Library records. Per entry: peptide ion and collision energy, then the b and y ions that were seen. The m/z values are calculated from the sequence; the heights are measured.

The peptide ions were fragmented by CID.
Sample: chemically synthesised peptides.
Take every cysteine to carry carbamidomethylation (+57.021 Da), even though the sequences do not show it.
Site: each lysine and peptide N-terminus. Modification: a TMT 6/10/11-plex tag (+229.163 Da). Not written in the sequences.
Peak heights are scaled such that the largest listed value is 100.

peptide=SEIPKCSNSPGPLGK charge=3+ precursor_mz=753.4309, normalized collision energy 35
317.202 <6> [b1]
322.221 <1> [y4^2]
376.276 <10> [y1]
399.258 <5> [y6^2]
433.297 <13> [y2]
442.774 <3> [y7^2]
446.245 <25> [b2]
507.323 <2> [b5^2]
546.381 <4> [y3]
559.329 <27> [b3]
587.339 <4> [b6^2]
623.327 <1> [y10^2]
630.855 <9> [b7^2]
643.434 <16> [y4]
687.876 <42> [b8^2]
700.456 <33> [y5]
731.392 <100> [b9^2]
779.919 <3> [b10^2]
797.508 <51> [y6]
801.956 <9> [y11^2]
808.429 <12> [b11^2]
850.482 <69> [y12^2]
856.956 <3> [b12^2]
884.540 <11> [y7]
907.024 <21> [y13^2]
913.498 <14> [b13^2]
942.008 <9> [b14^2]
971.545 <7> [y14^2]
998.583 <5> [y8]
1013.640 <2> [b5]
1085.615 <4> [y9]
1245.646 <2> [y10]
1374.745 <2> [b8]
1461.777 <4> [b9]

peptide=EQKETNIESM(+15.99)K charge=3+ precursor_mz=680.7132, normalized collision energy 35
359.213 <9> [b1]
376.276 <11> [y1]
422.768 <8> [b3^2]
483.760 <1> [y6^2]
487.271 <41> [b2]
523.311 <2> [y2]
537.813 <23> [b5^2]
594.835 <100> [b6^2]
598.805 <1> [y8^2]
610.343 <22> [y3]
651.377 <51> [b7^2]
715.898 <98> [b8^2]
739.386 <19> [y4]
759.414 <15> [b9^2]
777.434 <5> [y9^2]
832.932 <12> [b10^2]
841.463 <15> [y10^2]
844.529 <1> [b3]
852.470 <7> [y5]
966.513 <4> [y6]
973.572 <2> [b4]
1067.560 <5> [y7]
1074.620 <2> [b5]
1188.662 <2> [b6]
1301.747 <1> [b7]

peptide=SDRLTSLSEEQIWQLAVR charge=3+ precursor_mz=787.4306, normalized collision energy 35
274.187 <3> [y2]
294.669 <4> [b3^2]
317.202 <2> [b1]
345.224 <10> [y3]
386.727 <4> [y6^2]
401.735 <4> [b5^2]
432.229 <18> [b2]
443.269 <41> [y7^2]
445.251 <7> [b6^2]
458.309 <15> [y4]
501.793 <12> [b7^2]
545.309 <11> [b8^2]
571.819 <3> [y9^2]
586.367 <26> [y5]
588.330 <2> [b3]
609.830 <46> [b9^2]
636.341 <1> [y10^2]
674.351 <67> [b10^2]
679.857 <3> [y11^2]
701.414 <3> [b4]
738.381 <100> [b11^2]
772.446 <93> [y6]
779.915 <4> [y13^2]
794.923 <26> [b12^2]
802.462 <2> [b5]
885.531 <31> [y7]
886.981 <3> [y15^2]
887.962 <22> [b13^2]
889.494 <10> [b6]
951.992 <67> [b14^2]
965.031 <46> [y16^2]
1002.578 <8> [b7]
1008.534 <32> [b15^2]
1013.589 <35> [y8]
1022.545 <5> [y17^2]
1044.052 <34> [b16^2]
1089.610 <3> [b8]
1093.586 <32> [b17^2]
1142.632 <23> [y9]
1218.653 <4> [b9]
1271.674 <2> [y10]
1347.695 <7> [b10]
1358.706 <8> [y11]
1471.790 <2> [y12]
1475.754 <8> [b11]
1558.822 <2> [y13]
1588.838 <4> [b12]

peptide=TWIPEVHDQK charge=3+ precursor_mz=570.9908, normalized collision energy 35
252.671 <11> [y2^2]
331.218 <4> [b1]
376.276 <22> [y1]
378.714 <64> [y4^2]
504.334 <63> [y2]
517.297 <10> [b2]
541.296 <27> [y7^2]
546.806 <27> [b7^2]
597.838 <3> [y8^2]
604.319 <31> [b8^2]
619.361 <100> [y3]
630.381 <56> [b3]
668.348 <13> [b9^2]
690.877 <3> [y9^2]
727.434 <1> [b4]
756.420 <23> [y4]
855.489 <6> [y5]
856.477 <88> [b5]
955.545 <43> [b6]
984.531 <2> [y6]
1081.584 <4> [y7]